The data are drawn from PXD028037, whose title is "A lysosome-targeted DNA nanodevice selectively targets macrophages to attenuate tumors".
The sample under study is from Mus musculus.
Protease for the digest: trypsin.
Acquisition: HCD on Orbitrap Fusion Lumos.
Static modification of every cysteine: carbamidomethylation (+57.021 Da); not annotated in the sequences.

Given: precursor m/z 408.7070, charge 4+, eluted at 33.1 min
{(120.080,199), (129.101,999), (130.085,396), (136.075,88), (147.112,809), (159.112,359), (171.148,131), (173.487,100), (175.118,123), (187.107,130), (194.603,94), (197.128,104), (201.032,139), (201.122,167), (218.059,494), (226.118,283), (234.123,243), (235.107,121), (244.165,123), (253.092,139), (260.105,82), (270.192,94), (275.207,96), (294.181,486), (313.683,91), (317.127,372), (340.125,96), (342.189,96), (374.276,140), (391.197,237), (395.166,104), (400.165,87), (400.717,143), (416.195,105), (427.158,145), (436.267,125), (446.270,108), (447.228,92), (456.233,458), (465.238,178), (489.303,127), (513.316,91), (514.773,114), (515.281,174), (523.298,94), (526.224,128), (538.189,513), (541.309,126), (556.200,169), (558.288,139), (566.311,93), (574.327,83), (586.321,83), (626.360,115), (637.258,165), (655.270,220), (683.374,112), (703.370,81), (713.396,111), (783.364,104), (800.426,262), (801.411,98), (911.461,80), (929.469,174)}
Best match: GCVVTSVESSHDVKK - 99%
PTMs: only the fixed ones
Formula: C67H114N20O25S
Monoisotopic mass: 1630.7985 Da
Precursor mass error: +0.3 ppm
Matched intensity: 47%
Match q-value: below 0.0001
Protein: Pleckstrin (Plek, Q9JHK5)
Precursor neutral mass: 1630.799 Da
Peaks accounted for:
m/z 129.101: y1-H2O
m/z 130.085: y1-NH3
m/z 147.112: y1
m/z 218.059: b2
m/z 275.207: y2
m/z 313.683: y5 2+
m/z 317.127: b3
m/z 340.125: SHD internal
m/z 374.276: y3
m/z 400.717: y7 2+
m/z 416.195: b4
m/z 427.158: SSHD internal
m/z 456.233: y8-H2O 2+
m/z 465.238: y8 2+
m/z 489.303: y4
m/z 514.773: y9 2+
m/z 558.288: y10 2+
m/z 626.360: y5
m/z 713.396: y6
m/z 800.426: y7
m/z 911.461: y8-H2O
m/z 929.469: y8